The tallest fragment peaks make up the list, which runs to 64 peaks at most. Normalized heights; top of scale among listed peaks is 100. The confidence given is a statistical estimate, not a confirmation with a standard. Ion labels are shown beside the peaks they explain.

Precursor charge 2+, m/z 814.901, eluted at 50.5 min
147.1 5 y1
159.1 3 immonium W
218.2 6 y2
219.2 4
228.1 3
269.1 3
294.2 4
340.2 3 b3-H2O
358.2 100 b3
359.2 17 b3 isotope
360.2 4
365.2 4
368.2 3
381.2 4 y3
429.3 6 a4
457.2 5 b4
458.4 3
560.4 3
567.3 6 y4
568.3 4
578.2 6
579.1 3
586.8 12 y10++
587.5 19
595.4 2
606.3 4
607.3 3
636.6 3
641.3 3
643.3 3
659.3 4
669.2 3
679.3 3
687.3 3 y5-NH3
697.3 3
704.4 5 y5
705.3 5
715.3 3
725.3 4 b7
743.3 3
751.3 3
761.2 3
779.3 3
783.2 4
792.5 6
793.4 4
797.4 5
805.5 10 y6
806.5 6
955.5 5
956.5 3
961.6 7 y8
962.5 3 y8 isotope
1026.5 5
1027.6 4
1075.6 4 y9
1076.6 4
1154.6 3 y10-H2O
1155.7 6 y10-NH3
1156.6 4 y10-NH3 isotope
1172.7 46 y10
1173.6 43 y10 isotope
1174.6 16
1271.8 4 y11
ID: (pyro)-QVM(ox)VPNGVTHWYAK (very strong)
Formula: C75H109N19O20S
Theoretical neutral mass: 1627.7817 Da
Backbone bonds with an ion: 11 of 13
From protein: Acetyl-CoA carboxylase, putative (Tb08.10K10.720, Q57YR7)
Organism: Trypanosoma brucei
Observed mass: 1627.787 Da
Order taken from the database: Q1-M3

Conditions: Source species: Trypanosoma brucei. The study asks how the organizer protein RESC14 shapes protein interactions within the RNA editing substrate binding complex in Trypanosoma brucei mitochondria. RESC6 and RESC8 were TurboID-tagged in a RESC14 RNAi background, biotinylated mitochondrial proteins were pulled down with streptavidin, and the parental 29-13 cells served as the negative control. Experimental condition: strain: procyclic form 29-13; material: mitochondrial extract; extract: streptavidin pulldown of biotinylated proteins; genotype: parental (no TurboID). Proteolysis was carried out with trypsin. Fragmentation was carried out by HCD, with Orbitrap Fusion Lumos as the instrument. Fragment masses are of low resolution, good to about 0.5 m/z.